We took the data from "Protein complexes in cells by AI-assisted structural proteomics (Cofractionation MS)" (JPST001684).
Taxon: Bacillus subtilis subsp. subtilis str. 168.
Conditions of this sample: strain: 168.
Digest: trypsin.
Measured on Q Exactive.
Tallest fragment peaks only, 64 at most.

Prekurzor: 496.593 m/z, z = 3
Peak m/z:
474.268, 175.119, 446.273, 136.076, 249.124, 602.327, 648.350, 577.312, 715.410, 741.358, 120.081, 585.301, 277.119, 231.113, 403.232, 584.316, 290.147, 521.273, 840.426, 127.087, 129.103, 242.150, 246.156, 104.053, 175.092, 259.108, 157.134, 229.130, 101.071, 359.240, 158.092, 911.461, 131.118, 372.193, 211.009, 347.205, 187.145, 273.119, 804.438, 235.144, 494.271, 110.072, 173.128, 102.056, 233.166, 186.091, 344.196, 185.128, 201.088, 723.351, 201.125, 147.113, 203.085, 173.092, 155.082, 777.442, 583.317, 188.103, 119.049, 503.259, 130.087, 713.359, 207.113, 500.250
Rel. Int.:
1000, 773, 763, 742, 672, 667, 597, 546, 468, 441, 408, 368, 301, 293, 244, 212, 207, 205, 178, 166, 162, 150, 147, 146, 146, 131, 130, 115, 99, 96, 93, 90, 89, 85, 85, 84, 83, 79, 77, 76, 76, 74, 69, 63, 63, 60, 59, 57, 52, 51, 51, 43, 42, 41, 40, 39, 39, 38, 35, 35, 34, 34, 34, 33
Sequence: KGATYYGVAMSLAR [99%]
PTMs: none
Monoisotopic mass: 1486.7602 Da
Backbone bonds with an ion: 9 of 13
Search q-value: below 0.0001
Protein: L-lactate dehydrogenase (ldh, P13714)
Position in protein: 229-242
Taxon: Bacillus subtilis
Observed mass: 1486.757 Da
Order taken from the database: K1-Y5
Identified fragments:
175.119	y1 +R
246.156	y2 +A
359.240	y3 +L
446.273	y4 +S
577.312	y5 +M
648.350	y6 +A
804.438	y8 +GV
521.273	b5
741.358	b7 +YG
840.426	b8 +V
911.461	b9 +A
158.092	y1-NH3
229.130	y2-NH3
120.081	b3-H2O²⁺
503.259	b5-H2O
723.351	b7-H2O
713.359	a7
155.082	AT-H2O internal
157.134	LA-CO internal
173.092	AT internal
173.128	SL-CO internal
175.092	AM-CO internal
185.128	LA internal
201.125	SL internal
203.085	AM internal
104.053	M immonium
136.076	Y immonium